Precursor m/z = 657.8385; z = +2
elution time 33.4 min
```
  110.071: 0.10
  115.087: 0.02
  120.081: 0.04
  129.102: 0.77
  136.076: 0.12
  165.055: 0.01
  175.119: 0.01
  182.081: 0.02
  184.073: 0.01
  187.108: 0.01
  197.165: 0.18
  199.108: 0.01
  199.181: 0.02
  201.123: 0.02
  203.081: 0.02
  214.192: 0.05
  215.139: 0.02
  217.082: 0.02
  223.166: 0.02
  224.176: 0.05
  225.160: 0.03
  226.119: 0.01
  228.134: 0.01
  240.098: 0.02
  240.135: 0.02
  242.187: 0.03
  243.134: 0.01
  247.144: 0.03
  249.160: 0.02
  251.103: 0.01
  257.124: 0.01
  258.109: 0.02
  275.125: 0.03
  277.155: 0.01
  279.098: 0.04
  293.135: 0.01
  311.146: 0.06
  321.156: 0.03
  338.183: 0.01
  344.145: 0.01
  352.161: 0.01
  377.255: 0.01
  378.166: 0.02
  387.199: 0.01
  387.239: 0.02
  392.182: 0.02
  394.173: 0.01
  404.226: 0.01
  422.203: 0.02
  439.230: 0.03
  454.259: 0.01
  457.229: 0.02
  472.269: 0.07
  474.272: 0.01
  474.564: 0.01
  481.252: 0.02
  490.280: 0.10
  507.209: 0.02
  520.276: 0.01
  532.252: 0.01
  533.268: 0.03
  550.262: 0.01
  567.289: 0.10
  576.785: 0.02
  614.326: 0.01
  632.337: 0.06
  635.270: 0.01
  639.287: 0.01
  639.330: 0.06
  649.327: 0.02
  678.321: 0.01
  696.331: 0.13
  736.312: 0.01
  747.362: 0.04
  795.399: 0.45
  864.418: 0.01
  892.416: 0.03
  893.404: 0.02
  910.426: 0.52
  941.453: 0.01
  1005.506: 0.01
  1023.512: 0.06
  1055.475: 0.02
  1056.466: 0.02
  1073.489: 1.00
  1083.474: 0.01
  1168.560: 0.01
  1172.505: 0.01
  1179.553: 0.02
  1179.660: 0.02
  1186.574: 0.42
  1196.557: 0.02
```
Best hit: KIYDVEQTRY - 0.99
Error: +0.7 ppm | Explained intensity: 61% | Bond coverage: 9 of 9 | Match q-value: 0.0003 | Protein: Ras GTPase-activating-like protein IQGAP2 (IQGAP2, Q13576) | Residues whose order the peaks leave open: none
Identified fragments: 136.076 [imm Y], 182.081 [y1], 214.192 [a2], 224.176 [b2-H2O], 225.160 [b2-NH3], 240.098 [int. EQ-H2O], 242.187 [b2], 249.160 [int. IY-CO], 251.103 [int. YD-CO], 258.109 [int. EQ], 277.155 [int. IY], 279.098 [int. YD], 321.156 [y2-NH3], 338.183 [y2], 344.145 [int. DVE], 377.255 [a3], 378.166 [int. YDV], 387.239 [b3-H2O], 392.182 [int. IYD], 422.203 [y3-NH3], 439.230 [y3], 507.209 [int. YDVE], 520.276 [b4], 550.262 [y4-NH3], 567.289 [y4], 649.327 [precursor-NH3²⁺], 678.321 [y5-H2O], 696.331 [y5], 795.399 [y6], 892.416 [y7-H2O], 893.404 [y7-NH3], 910.426 [y7], 1055.475 [y8-H2O], 1056.466 [y8-NH3], 1073.489 [y8], 1168.560 [y9-H2O], 1186.574 [y9]

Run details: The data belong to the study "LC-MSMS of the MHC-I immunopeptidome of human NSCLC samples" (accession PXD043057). Sample organism: Homo sapiens. Sample details: material: lung tumor tissue; clinical group: non-small cell lung carcinoma; extract: MHC class I immunoprecipitation (W6/32), eluted peptides. Protease treatment was omitted before the peptides were measured. The peptides were measured on orbitrap.